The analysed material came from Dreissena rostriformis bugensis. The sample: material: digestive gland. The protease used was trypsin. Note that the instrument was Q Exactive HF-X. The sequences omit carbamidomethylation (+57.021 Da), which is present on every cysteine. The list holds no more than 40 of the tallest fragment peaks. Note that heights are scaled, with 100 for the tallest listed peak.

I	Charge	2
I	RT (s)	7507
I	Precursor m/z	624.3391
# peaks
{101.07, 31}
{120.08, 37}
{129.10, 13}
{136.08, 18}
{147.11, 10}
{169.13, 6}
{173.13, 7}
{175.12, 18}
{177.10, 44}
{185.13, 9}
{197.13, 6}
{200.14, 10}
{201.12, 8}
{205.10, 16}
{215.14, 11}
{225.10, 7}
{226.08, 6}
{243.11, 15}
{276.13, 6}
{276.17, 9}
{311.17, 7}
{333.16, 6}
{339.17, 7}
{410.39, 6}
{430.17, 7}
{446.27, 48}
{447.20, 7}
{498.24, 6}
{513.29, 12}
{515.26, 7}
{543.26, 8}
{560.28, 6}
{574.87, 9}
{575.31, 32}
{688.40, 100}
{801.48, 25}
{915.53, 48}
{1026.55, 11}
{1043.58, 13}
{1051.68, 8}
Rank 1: GFQNILEGLTR (confidence 0.99)
Molecular formula: C55H90N16O17
Calculated mass: 1246.6670 Da
Error: -2.7 ppm
Bonds covered: 7 of 10
Protein match: RIIa domain-containing protein (DPMN_128039, A0A9D4JX15)
Protein positions: 15-25
Stretches of unproven order: G1-F2, L6-E7, G8-L9
Identified fragments:
175.12	y1
276.17	y2
446.27	y4
688.40	y6
801.48	y7
915.53	y8
1043.58	y9
205.10	b2
333.16	b3
447.20	b4
560.28	b5
1026.55	y9-NH3
513.29	y9-H2O++
430.17	b4-NH3
543.26	b5-NH3
177.10	a2
197.13	int LT-H2O
215.14	int LT
243.11	int QN
276.13	int FQ
101.07	immonium Q
120.08	immonium F